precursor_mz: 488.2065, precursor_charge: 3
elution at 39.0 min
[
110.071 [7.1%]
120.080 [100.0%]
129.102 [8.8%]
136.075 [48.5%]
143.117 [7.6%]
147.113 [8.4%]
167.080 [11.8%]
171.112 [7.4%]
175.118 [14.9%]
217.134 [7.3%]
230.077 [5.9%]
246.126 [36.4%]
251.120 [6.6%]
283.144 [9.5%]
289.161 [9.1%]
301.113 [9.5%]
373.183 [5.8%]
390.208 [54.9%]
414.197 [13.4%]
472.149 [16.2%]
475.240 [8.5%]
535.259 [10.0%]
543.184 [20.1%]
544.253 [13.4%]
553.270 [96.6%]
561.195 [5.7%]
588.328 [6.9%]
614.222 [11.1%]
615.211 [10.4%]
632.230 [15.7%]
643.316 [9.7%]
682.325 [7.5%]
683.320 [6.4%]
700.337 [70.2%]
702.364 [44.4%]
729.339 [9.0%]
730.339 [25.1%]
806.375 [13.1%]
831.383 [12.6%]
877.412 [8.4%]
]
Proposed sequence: EMNDAAMFYTNR (confidence 99%)
Theoretical neutral mass: 1461.6017 Da; Error: -2.7 ppm; Backbone bonds with an ion: 7 of 11; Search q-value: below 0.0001; Protein: Adenylyl cyclase-associated protein 1 (CAP1, Q01518); Protein positions: 156-167; Observed mass: 1461.598 Da
Marked peaks:
imm F: 120.080
imm Y: 136.075
y(1): 175.118
int(ND): 230.077
y(2): 289.161
int(NDA): 301.113
y(3)-NH3: 373.183
y(3): 390.208
b(4)-H2O: 472.149
y(4)-H2O: 535.259
b(5)-H2O: 543.184
y(4): 553.270
b(5): 561.195
b(6)-H2O: 614.222
b(6)-NH3: 615.211
b(6): 632.230
y(5)-H2O: 682.325
y(5)-NH3: 683.320
y(5): 700.337
y(6): 831.383

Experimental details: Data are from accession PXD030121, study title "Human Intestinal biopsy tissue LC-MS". organism=Homo sapiens. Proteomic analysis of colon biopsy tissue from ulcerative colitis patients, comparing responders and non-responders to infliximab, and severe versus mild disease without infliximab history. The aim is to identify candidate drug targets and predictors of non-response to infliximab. Sample details: material: colon biopsy tissue; clinical group: severe ulcerative colitis; treatment: none (no infliximab history). Digest: trypsin. Acquisition: HCD on Orbitrap Exploris 480.